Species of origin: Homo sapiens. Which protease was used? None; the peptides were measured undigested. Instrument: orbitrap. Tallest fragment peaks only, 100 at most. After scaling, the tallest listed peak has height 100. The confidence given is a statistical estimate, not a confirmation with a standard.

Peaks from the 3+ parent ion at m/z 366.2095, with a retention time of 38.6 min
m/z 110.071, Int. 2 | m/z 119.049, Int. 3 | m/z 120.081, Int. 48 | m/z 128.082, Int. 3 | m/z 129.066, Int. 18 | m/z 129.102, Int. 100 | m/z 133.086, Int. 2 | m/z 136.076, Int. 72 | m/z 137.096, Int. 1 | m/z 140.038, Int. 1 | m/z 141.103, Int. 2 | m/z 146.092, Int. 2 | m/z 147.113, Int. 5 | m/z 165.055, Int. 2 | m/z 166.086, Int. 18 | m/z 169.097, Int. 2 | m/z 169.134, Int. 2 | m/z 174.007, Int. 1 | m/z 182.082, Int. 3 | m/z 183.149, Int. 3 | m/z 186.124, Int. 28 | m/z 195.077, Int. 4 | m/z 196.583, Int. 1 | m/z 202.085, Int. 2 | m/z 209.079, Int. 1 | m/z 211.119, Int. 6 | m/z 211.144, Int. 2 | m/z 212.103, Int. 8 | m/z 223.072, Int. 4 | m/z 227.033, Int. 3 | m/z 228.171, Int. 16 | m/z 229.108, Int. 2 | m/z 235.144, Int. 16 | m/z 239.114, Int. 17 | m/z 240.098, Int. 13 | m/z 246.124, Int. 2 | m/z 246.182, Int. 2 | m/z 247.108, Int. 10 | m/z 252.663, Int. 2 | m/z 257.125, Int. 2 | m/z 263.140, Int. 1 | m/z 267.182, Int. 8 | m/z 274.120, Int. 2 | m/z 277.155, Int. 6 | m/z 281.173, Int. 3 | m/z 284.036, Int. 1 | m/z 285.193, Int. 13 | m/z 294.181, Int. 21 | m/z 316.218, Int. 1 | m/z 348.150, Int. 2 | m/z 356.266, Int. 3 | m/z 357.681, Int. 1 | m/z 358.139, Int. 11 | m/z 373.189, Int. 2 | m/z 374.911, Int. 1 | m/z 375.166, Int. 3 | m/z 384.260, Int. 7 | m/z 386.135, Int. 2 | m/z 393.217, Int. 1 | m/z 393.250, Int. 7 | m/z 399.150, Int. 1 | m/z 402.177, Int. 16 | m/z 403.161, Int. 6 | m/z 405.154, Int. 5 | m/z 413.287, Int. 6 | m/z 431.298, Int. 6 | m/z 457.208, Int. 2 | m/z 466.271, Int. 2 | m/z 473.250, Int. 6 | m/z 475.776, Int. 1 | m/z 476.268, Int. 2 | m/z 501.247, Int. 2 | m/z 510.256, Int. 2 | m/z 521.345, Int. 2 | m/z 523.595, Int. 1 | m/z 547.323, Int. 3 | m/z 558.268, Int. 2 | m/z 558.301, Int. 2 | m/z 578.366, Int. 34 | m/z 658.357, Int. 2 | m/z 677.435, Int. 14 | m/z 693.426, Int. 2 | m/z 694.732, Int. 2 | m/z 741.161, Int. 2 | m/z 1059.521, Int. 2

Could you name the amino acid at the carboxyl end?
Phenylalanine (F)

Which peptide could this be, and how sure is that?
QQYVGKVKF 99%

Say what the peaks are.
[(166.086, "y1"), (294.181, "y2"), (393.250, "y3"), (521.345, "y4"), (578.366, "y5"), (677.435, "y6"), (257.125, "b2"), (466.271, "b8(2+)"), (277.155, "y2-17"), (252.663, "y4-17(2+)"), (281.173, "y5-17(2+)"), (476.268, "y8-17(2+)"), (239.114, "b2-18"), (240.098, "b2-17"), (402.177, "b3-18"), (403.161, "b3-17"), (501.247, "b4-18"), (558.268, "b5-18"), (393.217, "b7-18(2+)"), (186.124, "int(GK)"), (228.171, "int(KV)"), (235.144, "int(YV-28)"), (263.140, "int(YV)"), (285.193, "int(VGK)"), (356.266, "int(KVK)"), (384.260, "int(VGKV)"), (413.287, "int(GKVK)"), (120.081, "F immonium"), (136.076, "Y immonium")]